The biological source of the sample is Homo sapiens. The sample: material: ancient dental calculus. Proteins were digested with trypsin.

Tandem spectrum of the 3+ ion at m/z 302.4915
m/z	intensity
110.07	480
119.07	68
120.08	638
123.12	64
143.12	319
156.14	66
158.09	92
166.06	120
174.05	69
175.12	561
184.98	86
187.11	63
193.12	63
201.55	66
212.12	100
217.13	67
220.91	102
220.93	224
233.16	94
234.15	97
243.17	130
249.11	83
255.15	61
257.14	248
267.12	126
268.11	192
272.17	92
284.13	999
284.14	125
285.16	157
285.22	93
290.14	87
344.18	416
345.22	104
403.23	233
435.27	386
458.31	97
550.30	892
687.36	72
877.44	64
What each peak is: 175.12: y(1) | 290.14: y(2) | 403.23: y(3) | 550.30: y(4) | 687.36: y(5) | 344.18: y(5)^2 | 158.09: y(1)-17 | 110.07: immonium H | 120.08: immonium F
Call: AFHFLN[+0.9840]R, firm, 99%
Molecular formula: C43H60N12O10
Calculated monoisotopic mass: 904.4555 Da
Precursor mass error: -3.2 ppm
Cleavages seen: 5 of 6
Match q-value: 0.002
Protein: Scavenger receptor cysteine-rich domain-containing protein DMBT1 (DMBT1, Q9UGM3)
Location: 2346-2352
Organism: Homo sapiens